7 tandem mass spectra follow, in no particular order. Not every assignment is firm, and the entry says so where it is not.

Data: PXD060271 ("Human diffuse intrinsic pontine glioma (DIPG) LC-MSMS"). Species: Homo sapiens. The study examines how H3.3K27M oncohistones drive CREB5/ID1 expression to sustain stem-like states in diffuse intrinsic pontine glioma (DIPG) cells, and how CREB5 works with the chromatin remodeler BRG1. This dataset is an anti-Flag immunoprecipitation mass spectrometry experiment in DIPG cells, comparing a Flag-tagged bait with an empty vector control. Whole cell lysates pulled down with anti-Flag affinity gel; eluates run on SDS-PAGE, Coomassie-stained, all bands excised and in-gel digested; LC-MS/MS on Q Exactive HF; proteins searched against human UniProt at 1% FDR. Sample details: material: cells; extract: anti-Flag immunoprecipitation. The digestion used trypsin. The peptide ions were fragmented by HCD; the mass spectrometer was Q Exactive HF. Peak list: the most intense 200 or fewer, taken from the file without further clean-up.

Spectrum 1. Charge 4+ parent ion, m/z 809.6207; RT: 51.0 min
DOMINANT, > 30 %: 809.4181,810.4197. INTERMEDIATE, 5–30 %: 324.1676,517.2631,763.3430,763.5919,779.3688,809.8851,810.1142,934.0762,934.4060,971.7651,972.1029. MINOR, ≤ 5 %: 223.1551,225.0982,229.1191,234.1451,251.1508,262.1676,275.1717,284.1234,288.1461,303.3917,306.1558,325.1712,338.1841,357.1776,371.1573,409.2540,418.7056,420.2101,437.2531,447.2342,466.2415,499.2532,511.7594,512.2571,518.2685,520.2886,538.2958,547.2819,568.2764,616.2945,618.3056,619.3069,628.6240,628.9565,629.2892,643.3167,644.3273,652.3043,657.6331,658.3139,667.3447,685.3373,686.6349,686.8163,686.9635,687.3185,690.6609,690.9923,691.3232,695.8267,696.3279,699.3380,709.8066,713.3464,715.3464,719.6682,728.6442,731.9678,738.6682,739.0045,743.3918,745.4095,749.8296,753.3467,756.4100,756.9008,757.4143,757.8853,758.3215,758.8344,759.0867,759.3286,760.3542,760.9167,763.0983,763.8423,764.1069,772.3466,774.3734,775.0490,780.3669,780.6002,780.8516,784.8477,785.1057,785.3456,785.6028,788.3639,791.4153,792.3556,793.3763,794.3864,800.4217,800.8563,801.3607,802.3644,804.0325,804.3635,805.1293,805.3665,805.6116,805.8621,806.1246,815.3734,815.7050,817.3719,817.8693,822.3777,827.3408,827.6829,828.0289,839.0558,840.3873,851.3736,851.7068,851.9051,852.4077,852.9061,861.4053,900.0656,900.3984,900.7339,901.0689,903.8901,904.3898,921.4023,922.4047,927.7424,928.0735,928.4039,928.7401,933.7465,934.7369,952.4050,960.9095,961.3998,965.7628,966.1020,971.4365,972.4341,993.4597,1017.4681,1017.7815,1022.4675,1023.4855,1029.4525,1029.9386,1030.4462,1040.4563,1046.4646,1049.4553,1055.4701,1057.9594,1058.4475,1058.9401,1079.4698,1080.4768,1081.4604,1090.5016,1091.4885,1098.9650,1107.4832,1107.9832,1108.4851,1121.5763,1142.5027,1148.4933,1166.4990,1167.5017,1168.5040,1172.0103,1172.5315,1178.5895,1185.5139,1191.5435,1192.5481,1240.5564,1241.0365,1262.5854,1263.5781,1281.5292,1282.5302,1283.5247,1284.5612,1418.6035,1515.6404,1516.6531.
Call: VSHITFAHEVGHNFGSPHDSGTEC[Propionamide]TPGESK
Confidence: 90%
Other contenders: -
Fragment matches:
517.2631: y5
934.0762: y26^3+ 13C
324.1676: b3
934.4060: y26^3+ 13C2
971.7651: y27^3+ 13C
763.5919: y28^4+ 13C2
763.3430: y28^4+ 13C
972.1029: y27^3+ 13C2
1166.4990: y11
933.7465: y26^3+
1281.5292: y12
971.4365: y27^3+
792.3556: y7
234.1451: y2
805.3665: prec-NH3^4+
763.0983: y28^4+
805.6116: prec-NH3^4+ 13C
306.1558: b3-H2O
763.8423: y28^4+ 13C3
1079.4698: y10
785.1057: y29^4+ 13C
758.3215: y14^2+
934.7369: y26^3+ 13C3
1167.5017: y11 13C
972.4341: y27^3+ 13C3
437.2531: b4
511.7594: b9^2+
1282.5302: y12 13C
1057.9594: y20^2+
805.8621: prec-NH3^4+ 13C2
1022.4675: y9
518.2685: y5 13C
1107.4832: y21^2+
756.4100: b7
900.3984: y25^3+ 13C
690.9923: b19^3+ 13C
960.9095: y18^2+
690.6609: b19^3+
1080.4768: y10 13C
1283.5247: y12 13C2
757.4143: b7 13C
921.4023: y8
225.0982: internal SH
284.1234: internal PGE
251.1508: internal HI
852.4077: b16-NH3^2+
618.3056: y6
1107.9832: y21^2+ 13C
904.3898: y8-NH3
223.1551: internal HI-CO
827.3408: y23^3+
1515.6404: y14
805.1293: prec-H2O^4+
922.4047: y8 13C
512.2571: b9^2+ 13C
325.1712: b3 13C
1029.4525: y19^2+
784.8477: y29^4+
1108.4851: y21^2+ 13C2
499.2532: y5-H2O
815.7050: b23^3+ 13C
715.3464: b13^2+
691.3232: b19^3+ 13C2
1049.4553: y20-NH3^2+
900.7339: y25^3+ 13C2
851.9051: b16-H2O^2+
903.8901: y17^2+
1168.5040: y11 13C2
900.0656: y25^3+
447.2342: b8^2+
738.6682: b21^3+
409.2540: a4
1516.6531: y14 13C
538.2958: b5
901.0689: y25^3+ 13C3
1418.6035: y13
1172.0103: y22^2+
652.3043: b18^3+
619.3069: y6 13C
815.3734: b23^3+
739.0045: b21^3+ 13C
1148.4933: y11-H2O
686.6349: y19^3+
852.9061: b16-NH3^2+ 13C
371.1573: internal PGES
1178.5895: b11
520.2886: b5-H2O
1240.5564: y23^2+
719.6682: b20^3+
686.9635: y19^3+ 13C
772.3466: b22^3+
1121.5763: b10
420.2101: y4
229.1191: internal EV
1098.9650: y21-NH3^2+
709.8066: y13^2+
338.1841: internal SHI
952.4050: y18-NH3^2+
667.3447: b6-H2O

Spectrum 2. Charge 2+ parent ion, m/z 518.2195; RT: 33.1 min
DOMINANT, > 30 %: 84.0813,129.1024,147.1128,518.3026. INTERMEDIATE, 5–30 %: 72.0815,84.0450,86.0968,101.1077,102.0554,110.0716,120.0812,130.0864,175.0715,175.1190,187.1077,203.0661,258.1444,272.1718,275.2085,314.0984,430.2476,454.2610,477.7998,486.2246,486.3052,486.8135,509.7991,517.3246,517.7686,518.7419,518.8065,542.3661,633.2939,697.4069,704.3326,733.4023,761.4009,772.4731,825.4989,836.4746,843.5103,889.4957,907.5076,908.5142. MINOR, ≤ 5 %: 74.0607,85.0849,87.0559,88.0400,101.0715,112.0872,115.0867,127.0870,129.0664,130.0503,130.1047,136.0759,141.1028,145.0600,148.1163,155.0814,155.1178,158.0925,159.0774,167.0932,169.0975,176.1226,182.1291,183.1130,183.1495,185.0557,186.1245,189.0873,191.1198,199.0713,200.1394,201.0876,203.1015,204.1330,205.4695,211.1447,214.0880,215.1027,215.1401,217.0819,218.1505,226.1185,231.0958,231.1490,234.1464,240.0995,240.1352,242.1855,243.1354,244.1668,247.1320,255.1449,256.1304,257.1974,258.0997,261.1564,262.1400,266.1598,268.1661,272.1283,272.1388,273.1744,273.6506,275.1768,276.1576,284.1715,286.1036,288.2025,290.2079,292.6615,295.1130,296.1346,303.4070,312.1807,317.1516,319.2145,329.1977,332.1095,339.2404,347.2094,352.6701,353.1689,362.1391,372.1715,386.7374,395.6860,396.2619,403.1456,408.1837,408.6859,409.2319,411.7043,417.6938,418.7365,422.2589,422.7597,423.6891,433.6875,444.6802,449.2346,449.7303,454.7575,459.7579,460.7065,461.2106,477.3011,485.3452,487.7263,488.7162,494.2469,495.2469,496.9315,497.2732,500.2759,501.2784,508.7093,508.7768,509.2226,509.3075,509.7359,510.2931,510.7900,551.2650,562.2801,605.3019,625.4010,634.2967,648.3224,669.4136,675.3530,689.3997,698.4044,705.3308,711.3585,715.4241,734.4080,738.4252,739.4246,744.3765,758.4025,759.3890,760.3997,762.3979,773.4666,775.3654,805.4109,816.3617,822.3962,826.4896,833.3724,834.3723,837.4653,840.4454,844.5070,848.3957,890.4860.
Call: DSEAFC[Propionamide]HR
Confidence: 90%
Other contenders: -
Fragment matches:
175.1190: y1
704.3326: y5
633.2939: y4
110.0716: immonium H
102.0554: immonium E
486.2246: y3
314.0984: b3-H2O
175.0715: a2
120.0812: immonium F
84.0450: immonium E-H2O
203.0661: b2
833.3724: y6
408.1837: y6-H2O^2+
634.2967: y4 13C
312.1807: y2
705.3308: y5 13C
352.6701: y5^2+
185.0557: b2-H2O
112.0872: immonium R-NH3
332.1095: b3
88.0400: a1
403.1456: b4
460.7065: y7^2+
834.3723: y6 13C
408.6859: y6-H2O^2+ 13C
461.2106: y7^2+ 13C
353.1689: y5^2+ 13C
176.1226: y1 13C
317.1516: y4^2+
158.0925: y1-NH3

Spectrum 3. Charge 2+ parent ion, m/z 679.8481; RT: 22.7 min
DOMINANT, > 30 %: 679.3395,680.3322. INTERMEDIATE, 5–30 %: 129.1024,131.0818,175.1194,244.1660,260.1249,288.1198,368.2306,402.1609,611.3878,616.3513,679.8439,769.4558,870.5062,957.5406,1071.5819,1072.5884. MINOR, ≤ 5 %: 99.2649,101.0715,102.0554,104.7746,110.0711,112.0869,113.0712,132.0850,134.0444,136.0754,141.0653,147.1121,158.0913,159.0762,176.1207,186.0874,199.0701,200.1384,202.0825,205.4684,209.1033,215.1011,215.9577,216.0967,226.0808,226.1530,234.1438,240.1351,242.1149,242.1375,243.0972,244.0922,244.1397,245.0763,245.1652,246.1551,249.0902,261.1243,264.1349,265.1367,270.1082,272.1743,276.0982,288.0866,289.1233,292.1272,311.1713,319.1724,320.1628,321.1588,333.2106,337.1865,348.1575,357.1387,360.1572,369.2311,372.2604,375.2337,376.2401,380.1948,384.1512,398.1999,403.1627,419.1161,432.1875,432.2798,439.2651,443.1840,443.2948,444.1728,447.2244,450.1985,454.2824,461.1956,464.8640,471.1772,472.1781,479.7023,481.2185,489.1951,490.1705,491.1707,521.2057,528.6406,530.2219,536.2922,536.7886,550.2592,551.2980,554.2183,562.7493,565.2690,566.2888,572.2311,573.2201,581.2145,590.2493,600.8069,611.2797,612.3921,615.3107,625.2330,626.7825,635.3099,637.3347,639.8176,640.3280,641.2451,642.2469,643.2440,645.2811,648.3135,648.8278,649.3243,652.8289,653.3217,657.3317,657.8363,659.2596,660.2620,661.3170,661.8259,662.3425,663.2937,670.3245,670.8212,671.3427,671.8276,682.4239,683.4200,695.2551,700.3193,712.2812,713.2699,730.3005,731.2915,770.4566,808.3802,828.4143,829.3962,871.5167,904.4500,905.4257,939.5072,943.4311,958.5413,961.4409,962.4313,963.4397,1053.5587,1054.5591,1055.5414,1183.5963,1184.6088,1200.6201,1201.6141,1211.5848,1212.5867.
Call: [Carbamidomethyl]-TENSTSAPAAKPK
Confidence: 70%
Other contenders: TE[Carbamidomethyl]NSTSAPAAKPK 10%
Fragment matches for the leading candidate:
1071.5819: y11
260.1249: a2
288.1198: b2
611.3878: y6
131.0818: a1
244.1660: y2
368.2306: internal PAAK
769.4558: y8
1072.5884: y11 13C
957.5406: y10
870.5062: y9
402.1609: b3
129.1024: y1-H2O
682.4239: y7
372.2604: y3
489.1951: b4
572.2311: b5-H2O
1200.6201: y12
770.4566: y8 13C
612.3921: y6 13C
671.3427: prec-NH3^2+
270.1082: b2-H2O
958.5413: y10 13C
240.1351: internal APA
730.3005: b7-H2O
1054.5591: y11-NH3
871.5167: y9 13C
102.0554: immonium E
659.2596: b6-H2O
226.1530: y2-H2O
147.1121: y1
471.1772: b4-H2O
200.1384: internal AK
216.0967: internal EN-CO
244.0922: internal EN
536.2922: y11^2+
660.2620: b6-H2O 13C
443.2948: y4
1053.5587: y11-H2O
202.0825: internal NS
590.2493: b5
461.1956: a4
1183.5963: y12-NH3
289.1233: b2 13C
573.2201: b5-NH3
403.1627: b3 13C
226.0808: internal EN-H2O
1201.6141: y12 13C
311.1713: internal APAA
731.2915: b7-NH3
536.7886: y11^2+ 13C
600.8069: y12^2+
159.0762: b1
384.1512: b3-H2O
369.2311: internal PAAK 13C
132.0850: a1 13C
1184.6088: y12-NH3 13C
472.1781: b4-H2O 13C

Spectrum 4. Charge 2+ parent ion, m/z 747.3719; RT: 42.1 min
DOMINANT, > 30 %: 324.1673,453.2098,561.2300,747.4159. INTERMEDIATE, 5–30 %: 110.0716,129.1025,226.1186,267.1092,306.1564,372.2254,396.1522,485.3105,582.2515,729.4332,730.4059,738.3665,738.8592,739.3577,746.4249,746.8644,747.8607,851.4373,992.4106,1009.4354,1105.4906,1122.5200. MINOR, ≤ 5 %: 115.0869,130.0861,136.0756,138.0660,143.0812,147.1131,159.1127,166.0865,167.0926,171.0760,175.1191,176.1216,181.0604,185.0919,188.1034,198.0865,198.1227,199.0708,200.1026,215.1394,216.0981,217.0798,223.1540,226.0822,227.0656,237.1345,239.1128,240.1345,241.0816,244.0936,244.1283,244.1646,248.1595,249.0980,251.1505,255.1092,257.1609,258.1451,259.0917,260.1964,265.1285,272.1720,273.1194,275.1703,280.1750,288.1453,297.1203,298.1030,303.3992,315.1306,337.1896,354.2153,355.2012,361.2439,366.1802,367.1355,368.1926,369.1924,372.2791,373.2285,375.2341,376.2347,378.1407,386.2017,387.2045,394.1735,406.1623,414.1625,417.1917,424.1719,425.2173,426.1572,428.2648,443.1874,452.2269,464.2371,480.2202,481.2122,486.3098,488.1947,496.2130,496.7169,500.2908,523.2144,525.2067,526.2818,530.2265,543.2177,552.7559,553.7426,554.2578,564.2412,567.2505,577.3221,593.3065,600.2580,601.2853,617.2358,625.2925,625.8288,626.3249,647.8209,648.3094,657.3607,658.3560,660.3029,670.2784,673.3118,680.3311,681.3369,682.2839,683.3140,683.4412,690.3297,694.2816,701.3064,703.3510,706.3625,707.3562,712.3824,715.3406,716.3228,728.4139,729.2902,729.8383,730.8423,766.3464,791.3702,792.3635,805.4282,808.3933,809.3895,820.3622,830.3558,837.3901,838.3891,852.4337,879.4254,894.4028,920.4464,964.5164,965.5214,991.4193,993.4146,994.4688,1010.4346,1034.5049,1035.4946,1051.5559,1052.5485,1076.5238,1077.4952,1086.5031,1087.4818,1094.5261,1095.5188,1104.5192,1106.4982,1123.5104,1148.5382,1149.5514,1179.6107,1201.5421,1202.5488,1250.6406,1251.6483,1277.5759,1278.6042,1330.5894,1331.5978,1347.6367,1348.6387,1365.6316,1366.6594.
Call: QDAQSLH[Carbamidomethyl]GDIPQK
Confidence: 75%
Other contenders: -
Fragment matches:
372.2254: y3
110.0716: immonium H
738.8592: prec-NH3^2+
1105.4906: b10-NH3
992.4106: b9-NH3
738.3665: prec-H2O^2+
1009.4354: b9
1122.5200: b10
739.3577: prec-NH3^2+ 13C
851.4373: y7
129.1025: y1-H2O
485.3105: y4
147.1131: y1
657.3607: y6
216.0981: a2
1051.5559: y9
480.2202: internal LH[Carbamidomethyl]GD
991.4193: b9-H2O
1104.5192: b10-H2O
993.4146: b9-NH3 13C
1106.4982: b10-NH3 13C
315.1306: b3
625.8288: y11^2+
130.0861: y1-NH3
244.0936: b2
373.2285: y3 13C
837.3901: b7
820.3622: b7-NH3
1010.4346: b9 13C
258.1451: y2-NH3
1094.5261: a10
964.5164: y8
367.1355: internal H[Carbamidomethyl]GD
275.1703: y2
1250.6406: y11
626.3249: y11^2+ 13C
625.2925: b6-H2O
1179.6107: y10
257.1609: y2-H2O
852.4337: y7 13C
354.2153: y3-H2O
298.1030: b3-NH3
496.2130: b9-H2O^2+
227.0656: b2-NH3
1348.6387: y12-NH3
1347.6367: b12
601.2853: b11-H2O^2+
297.1203: b3-H2O
355.2012: y3-NH3
1251.6483: y11 13C
443.1874: b4
894.4028: b8
526.2818: y9^2+
552.7559: b10-H2O^2+
486.3098: y4 13C
496.7169: b9-H2O^2+ 13C
1202.5488: b11-NH3
809.3895: a7
530.2265: b5
965.5214: y8 13C
452.2269: internal SLH[Carbamidomethyl]G
226.0822: b2-H2O
838.3891: b7 13C

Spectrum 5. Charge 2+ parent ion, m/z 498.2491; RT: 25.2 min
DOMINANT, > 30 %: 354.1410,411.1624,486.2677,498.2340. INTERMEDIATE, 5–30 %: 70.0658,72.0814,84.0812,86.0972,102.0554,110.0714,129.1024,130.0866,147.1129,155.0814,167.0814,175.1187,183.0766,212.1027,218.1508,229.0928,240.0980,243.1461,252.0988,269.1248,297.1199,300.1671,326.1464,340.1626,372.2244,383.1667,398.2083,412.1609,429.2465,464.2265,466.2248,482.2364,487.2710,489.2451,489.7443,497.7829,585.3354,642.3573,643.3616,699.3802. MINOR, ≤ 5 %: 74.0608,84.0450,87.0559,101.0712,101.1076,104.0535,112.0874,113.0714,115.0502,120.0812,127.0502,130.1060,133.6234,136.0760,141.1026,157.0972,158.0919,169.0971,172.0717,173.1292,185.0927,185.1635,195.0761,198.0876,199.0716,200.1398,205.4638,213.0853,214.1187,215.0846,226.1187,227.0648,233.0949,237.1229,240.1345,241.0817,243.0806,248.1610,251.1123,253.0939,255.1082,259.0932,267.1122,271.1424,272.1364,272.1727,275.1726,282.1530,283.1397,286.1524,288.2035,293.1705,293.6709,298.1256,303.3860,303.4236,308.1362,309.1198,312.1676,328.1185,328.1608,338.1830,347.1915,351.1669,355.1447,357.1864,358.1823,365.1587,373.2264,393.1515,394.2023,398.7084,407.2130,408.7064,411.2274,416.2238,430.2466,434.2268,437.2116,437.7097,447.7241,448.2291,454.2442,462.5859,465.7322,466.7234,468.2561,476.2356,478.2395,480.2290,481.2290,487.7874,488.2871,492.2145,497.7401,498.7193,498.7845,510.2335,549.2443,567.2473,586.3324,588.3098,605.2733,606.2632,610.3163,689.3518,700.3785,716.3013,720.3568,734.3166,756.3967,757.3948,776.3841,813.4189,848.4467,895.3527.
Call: [Glu->pyro-Glu]-EAGGGGVGGPGAK
Confidence: 75%
Other contenders: -
Fragment matches:
486.2677: y6
411.1624: b6
354.1410: b5
642.3573: y8
129.1024: y1-H2O
372.2244: y4
699.3802: y9
147.1129: y1
429.2465: y5
487.2710: y6 13C
297.1199: b4
585.3354: y7
72.0814: immonium V
84.0812: immonium K-NH3
183.0766: b2
269.1248: a4
212.1027: a3
70.0658: immonium P
326.1464: a5
383.1667: a6
130.0866: y1-NH3
482.2364: a7
229.0928: internal GGGG
240.0980: b3
155.0814: a2
489.2451: prec-H2O^2+
102.0554: immonium E
218.1508: y2
489.7443: prec-H2O^2+ 13C
643.3616: y8 13C
355.1447: b5 13C
172.0717: internal GGG
700.3785: y9 13C
393.1515: b6-H2O
115.0502: internal GG
84.0450: a1
87.0559: internal GG-CO
510.2335: b7
430.2466: y5 13C
813.4189: y11
293.1705: y7^2+
275.1726: y3
226.1187: internal PGA
283.1397: internal GPGA
756.3967: y10
606.2632: b9-H2O
200.1398: y2-H2O
373.2264: y4 13C
757.3948: y10 13C
157.0972: internal GV
271.1424: internal GGGV
298.1256: b4 13C
567.2473: b8
130.1060: y1-H2O 13C
549.2443: b8-H2O
293.6709: y7^2+ 13C
407.2130: y11^2+
101.1076: immonium K
214.1187: internal GGV

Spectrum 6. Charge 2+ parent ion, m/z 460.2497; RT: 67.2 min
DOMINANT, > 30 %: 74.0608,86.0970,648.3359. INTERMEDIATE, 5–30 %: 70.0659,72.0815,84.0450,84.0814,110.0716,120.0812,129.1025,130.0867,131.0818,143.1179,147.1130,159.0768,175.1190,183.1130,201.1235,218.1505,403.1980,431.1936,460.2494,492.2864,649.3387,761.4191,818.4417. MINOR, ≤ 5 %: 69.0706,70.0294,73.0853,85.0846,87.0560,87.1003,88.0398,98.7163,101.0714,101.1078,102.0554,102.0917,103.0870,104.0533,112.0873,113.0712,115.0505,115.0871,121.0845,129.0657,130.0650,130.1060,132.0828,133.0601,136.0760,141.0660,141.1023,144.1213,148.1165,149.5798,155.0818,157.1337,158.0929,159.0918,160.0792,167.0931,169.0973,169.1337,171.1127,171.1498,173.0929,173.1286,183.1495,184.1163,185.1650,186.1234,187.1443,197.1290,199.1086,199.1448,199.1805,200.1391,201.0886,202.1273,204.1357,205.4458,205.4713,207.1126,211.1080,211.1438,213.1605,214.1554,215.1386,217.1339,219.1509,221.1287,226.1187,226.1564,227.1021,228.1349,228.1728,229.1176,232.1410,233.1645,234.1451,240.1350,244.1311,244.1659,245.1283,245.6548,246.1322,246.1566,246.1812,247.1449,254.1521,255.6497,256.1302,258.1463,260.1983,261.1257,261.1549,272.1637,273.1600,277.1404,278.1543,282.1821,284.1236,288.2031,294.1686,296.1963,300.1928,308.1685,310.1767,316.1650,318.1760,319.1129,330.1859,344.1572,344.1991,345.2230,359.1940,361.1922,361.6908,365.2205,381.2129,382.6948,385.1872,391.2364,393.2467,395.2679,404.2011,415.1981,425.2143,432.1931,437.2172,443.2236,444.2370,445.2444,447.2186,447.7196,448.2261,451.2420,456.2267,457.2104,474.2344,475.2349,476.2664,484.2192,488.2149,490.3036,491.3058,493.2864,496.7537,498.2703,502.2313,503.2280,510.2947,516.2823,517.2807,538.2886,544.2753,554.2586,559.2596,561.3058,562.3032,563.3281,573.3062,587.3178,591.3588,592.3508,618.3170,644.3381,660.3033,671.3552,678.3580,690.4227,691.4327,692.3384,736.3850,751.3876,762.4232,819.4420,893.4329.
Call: TGISD[Dehydrated]VFAK
Confidence: 85%
Other contenders: -
Fragment matches:
86.0970: immonium L/I
648.3359: y6
74.0608: a1
72.0815: immonium V
129.1025: y1-H2O
159.0768: b2
818.4417: y8
761.4191: y7
147.1130: y1
131.0818: a2
84.0814: immonium K-NH3
120.0812: immonium F
649.3387: y6 13C
201.1235: y2-NH3
218.1505: y2
143.1179: internal GI-CO
460.2494: prec^2+
431.1936: internal SD[Dehydrated]VF
130.0867: y1-NH3
561.3058: y5
762.4232: y7 13C
819.4420: y8 13C
87.1003: immonium L/I 13C
244.1659: a3
432.1931: internal SD[Dehydrated]VF 13C
200.1391: y2-H2O
171.1127: internal GI
219.1509: internal VF-CO
381.2129: y7^2+
272.1637: b3
284.1236: internal SD[Dehydrated]V
141.0660: b2-H2O
121.0845: immonium F 13C
73.0853: immonium V 13C
451.2420: prec-H2O^2+
130.1060: y1-H2O 13C
247.1449: internal VF
254.1521: b3-H2O
202.1273: y2-NH3 13C
101.1078: immonium K
365.2205: y3
148.1165: y1 13C
415.1981: internal D[Dehydrated]VFA
160.0792: b2 13C
258.1463: internal GIS
544.2753: y5-NH3
240.1350: internal GIS-H2O
85.0846: immonium K-NH3 13C
359.1940: b4
144.1213: internal GI-CO 13C

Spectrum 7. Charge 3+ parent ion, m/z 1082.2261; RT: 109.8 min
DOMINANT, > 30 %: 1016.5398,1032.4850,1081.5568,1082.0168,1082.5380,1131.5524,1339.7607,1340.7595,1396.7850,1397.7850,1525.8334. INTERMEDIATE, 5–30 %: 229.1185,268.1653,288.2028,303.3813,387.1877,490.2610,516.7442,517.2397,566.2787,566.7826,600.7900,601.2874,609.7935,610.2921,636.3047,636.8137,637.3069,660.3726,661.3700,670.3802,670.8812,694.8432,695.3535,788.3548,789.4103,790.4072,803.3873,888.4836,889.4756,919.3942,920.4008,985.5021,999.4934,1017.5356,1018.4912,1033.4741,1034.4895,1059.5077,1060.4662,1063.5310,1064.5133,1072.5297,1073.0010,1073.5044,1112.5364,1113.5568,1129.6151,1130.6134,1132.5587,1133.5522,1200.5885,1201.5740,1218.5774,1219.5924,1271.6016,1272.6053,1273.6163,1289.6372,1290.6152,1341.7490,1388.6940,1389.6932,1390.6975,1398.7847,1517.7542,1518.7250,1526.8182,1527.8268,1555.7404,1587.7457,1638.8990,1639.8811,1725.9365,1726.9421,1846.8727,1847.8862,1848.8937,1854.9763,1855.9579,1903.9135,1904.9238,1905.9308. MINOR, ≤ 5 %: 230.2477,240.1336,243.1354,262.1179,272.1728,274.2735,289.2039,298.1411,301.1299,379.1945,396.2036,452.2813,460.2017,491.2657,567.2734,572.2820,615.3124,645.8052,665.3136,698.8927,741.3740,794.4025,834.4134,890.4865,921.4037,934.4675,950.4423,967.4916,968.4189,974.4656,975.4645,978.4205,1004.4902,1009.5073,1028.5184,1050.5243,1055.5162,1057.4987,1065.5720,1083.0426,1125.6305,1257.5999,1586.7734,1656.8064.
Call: HYLSATDMLVSAVESLEGPLLQVEGLSDLR isolated at M+2
Confidence: 99%
Other contenders: -
Fragment matches:
1081.5568: prec^3+
1396.7850: y13
1397.7850: y13 13C
1339.7607: y12
1131.5524: b10
1525.8334: y14
1340.7595: y12 13C
1032.4850: b9
1016.5398: y9
288.2028: y2
636.3047: b12-H2O^2+
888.4836: y8
660.3726: y6
1132.5587: b10 13C
919.3942: b8
789.4103: y7
1129.6151: y10
1398.7847: y13 13C2
1017.5356: y9 13C
1388.6940: b13
601.2874: b11-H2O^2+ 13C
1289.6372: b12
600.7900: b11-H2O^2+
516.7442: b9^2+
1847.8862: b17 13C
920.4008: b8 13C
670.3802: y12^2+
490.2610: y4
1904.9238: b18 13C
1130.6134: y10 13C
1389.6932: b13 13C
1271.6016: b12-H2O
566.2787: b10^2+
1517.7542: b14
1133.5522: b10 13C2
1846.8727: b17
1218.5774: b11
788.3548: b7
1200.5885: b11-H2O
1725.9365: y16
694.8432: b13^2+
1272.6053: b12-H2O 13C
1903.9135: b18
1854.9763: y17
387.1877: internal SAVE
1905.9308: b18 13C2
566.7826: b10^2+ 13C
609.7935: b11^2+
229.1185: internal VE
1726.9421: y16 13C
1273.6163: b12-H2O 13C2
610.2921: b11^2+ 13C
790.4072: y7 13C
268.1653: internal GPL
1638.8990: y15
1848.8937: b17 13C2
1390.6975: b13 13C2
670.8812: y12^2+ 13C
999.4934: y9-NH3
1113.5568: b10-H2O
661.3700: y6 13C
1004.4902: a9
289.2039: y2 13C
1586.7734: b15-H2O
301.1299: b2
460.2017: b8^2+
572.2820: b5
243.1354: internal LE
698.8927: y13^2+
921.4037: b8 13C2
491.2657: y4 13C
396.2036: b3-H2O